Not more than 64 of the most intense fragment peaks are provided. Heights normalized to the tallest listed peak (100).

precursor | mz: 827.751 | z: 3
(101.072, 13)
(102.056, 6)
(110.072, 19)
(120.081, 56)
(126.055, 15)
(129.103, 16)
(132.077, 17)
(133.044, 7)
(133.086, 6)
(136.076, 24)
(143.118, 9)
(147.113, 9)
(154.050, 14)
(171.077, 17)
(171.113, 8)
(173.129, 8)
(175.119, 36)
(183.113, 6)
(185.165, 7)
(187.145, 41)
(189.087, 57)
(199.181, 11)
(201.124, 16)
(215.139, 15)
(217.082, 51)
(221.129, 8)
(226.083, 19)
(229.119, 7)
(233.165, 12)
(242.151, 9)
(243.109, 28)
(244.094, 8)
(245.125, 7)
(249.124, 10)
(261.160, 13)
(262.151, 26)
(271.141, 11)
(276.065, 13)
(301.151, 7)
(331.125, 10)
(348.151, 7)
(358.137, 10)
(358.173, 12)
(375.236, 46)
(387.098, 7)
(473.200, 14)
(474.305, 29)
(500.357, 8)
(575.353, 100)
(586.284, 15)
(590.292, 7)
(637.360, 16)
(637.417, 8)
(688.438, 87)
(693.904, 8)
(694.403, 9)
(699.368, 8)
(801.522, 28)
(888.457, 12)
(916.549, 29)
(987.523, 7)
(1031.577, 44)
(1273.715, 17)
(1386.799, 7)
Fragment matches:
y1+ +R 175.119
y2+ +S 262.151
y3+ +I 375.236
y4+ +V 474.305
y5+ +T 575.353
y6+ +I 688.438
y7+ +I 801.522
y8+ +D 916.549
y9+ +D 1031.577
y10+ +K(+114.04) 1273.715
y10++ 637.360
y11+ +L 1386.799
y11++ 693.904
b2+ +SE 217.082
b3+ +N 331.125
y2-NH3+ 245.125
a2+ 189.087
int TV-CO 173.129
int TV-H2O 183.113
int LT-CO 187.145
int TV 201.124
int LT 215.139
int TF-CO 221.129
int EN-H2O 226.083
int DI 229.119
int FL-CO 233.165
int NQ 243.109
int EN 244.094
int TF 249.124
int FL 261.160
int DC(+57.02) 276.065
int NQD 358.137
int K(+114.04)D 358.173
int K(+114.04)DD 473.200
int LK(+114.04)DD 586.284
imm Q 101.072
imm E 102.056
imm F 120.081
imm C(cam) 133.044
y11++ iso1 694.403
Proposed peptide: SENQDC(+57.02)LTFLK(+114.04)DDIITVISR, 99%
Mods: carbamidomethylation on C6 and a diglycine remnant of ubiquitin on K11
Chemical formula: C105H173N29O38S
Calculated monoisotopic mass: 2480.2217 Da
Cleavages seen: 13 of 19
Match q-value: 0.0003
Residues whose order the peaks leave open: S1-E2, Q4-F9

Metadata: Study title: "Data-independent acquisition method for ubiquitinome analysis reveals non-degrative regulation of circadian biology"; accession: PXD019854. The sample was prepared from Homo sapiens. Lysis in SDC buffer, reduction/alkylation, trypsin/LysC digestion; basic reversed-phase fractionation into 96 fractions concatenated into pools; K-ε-GG antibody diGly enrichment; nanoLC (50 cm C18) on Q Exactive HF-X, DDA Top12 HCD for library. Sample details: strain: U2OS; material: cells; treatment: MG132 (proteasome inhibitor); dose: 10 µM; time: 4 h; medium: DMEM with 10% fetal bovine serum; extract: diGly (K-ε-GG) antibody enrichment; fraction: pool P2. Proteins were digested with trypsin. Fragment ions were generated by HCD.